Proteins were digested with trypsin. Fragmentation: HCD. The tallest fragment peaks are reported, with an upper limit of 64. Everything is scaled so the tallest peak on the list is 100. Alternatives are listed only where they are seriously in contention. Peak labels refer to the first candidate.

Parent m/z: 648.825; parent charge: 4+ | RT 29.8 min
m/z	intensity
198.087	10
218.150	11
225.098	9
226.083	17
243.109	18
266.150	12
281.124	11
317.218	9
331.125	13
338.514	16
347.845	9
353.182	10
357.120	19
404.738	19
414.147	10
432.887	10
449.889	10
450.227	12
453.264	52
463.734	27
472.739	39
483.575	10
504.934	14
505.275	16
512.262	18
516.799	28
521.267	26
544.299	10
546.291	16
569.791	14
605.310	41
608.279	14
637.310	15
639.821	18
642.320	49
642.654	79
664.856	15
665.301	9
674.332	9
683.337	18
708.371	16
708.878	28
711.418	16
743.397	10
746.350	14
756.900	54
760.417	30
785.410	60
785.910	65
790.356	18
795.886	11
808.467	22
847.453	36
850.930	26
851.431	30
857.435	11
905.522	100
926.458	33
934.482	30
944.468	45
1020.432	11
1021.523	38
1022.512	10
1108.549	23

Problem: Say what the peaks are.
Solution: [(218.150, "y2"), (266.150, "int(PPA)"), (317.218, "y3"), (331.125, "int(TND)"), (347.845, "b11 3+"), (353.182, "int(SPPA)"), (432.887, "b14 3+"), (463.734, "b10-H2O 2+"), (472.739, "b10 2+"), (512.262, "b11-H2O 2+"), (521.267, "b11 2+"), (544.299, "b5"), (546.291, "y5"), (569.791, "b12 2+"), (605.310, "b13 2+"), (639.821, "b14-H2O 2+"), (683.337, "b15-H2O 2+"), (743.397, "b7"), (760.417, "y7"), (847.453, "y8"), (857.435, "b9"), (926.458, "b10-H2O"), (934.482, "y9"), (944.468, "b10"), (1021.523, "y10"), (1108.549, "y11")]

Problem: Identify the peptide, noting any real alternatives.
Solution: GVHIHQAGGSPPASSTSSSSLTNDVAK 99%

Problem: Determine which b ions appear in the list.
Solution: b5, b7, b9, b10, b11, b12, b13 and b14.

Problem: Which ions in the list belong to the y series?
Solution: y2, y3, y5, y7, y8, y9, y10 and y11.

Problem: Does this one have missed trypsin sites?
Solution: There are none.